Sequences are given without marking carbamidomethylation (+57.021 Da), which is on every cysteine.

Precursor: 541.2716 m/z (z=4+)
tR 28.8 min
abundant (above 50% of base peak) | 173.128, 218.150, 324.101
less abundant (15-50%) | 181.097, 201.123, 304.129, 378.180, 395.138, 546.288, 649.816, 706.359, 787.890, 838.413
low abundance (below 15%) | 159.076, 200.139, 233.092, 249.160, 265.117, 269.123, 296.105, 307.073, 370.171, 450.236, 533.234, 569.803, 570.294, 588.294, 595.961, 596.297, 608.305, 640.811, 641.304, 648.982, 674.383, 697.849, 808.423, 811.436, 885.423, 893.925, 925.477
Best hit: SLGTQTYICNVNHKPSNTK - almost certain, 99%
PTMs: only the fixed ones
Mass error: -0.6 ppm
Bonds covered: 10 of 18
Observed mass: 2161.057 Da
Assigned peaks:
| m/z | ion |
|---|---|
| 159.08 | int GT |
| 173.13 | a2 |
| 201.12 | b2 |
| 265.12 | int TY |
| 546.29 | y5 |
| 569.80 | y10^2+ |
| 588.29 | b6 |
| 640.81 | y11-18^2+ |
| 641.30 | y11-17^2+ |
| 649.82 | y11^2+ |
| 674.38 | y6 |
| 697.85 | y12-17^2+ |
| 706.36 | y12^2+ |
| 787.89 | y13^2+ |
| 811.44 | y7 |
| 838.41 | y14^2+ |
| 893.93 | y15-17^2+ |
| 925.48 | y8 |

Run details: This sample is of Homo sapiens origin. Experimental condition: material: serum antibodies; clinical group: pemphigus; extract: desmoglein affinity column unbound fraction; method: LC-MS/MS, Q Exactive Plus. MS/MS fragmentation: HCD.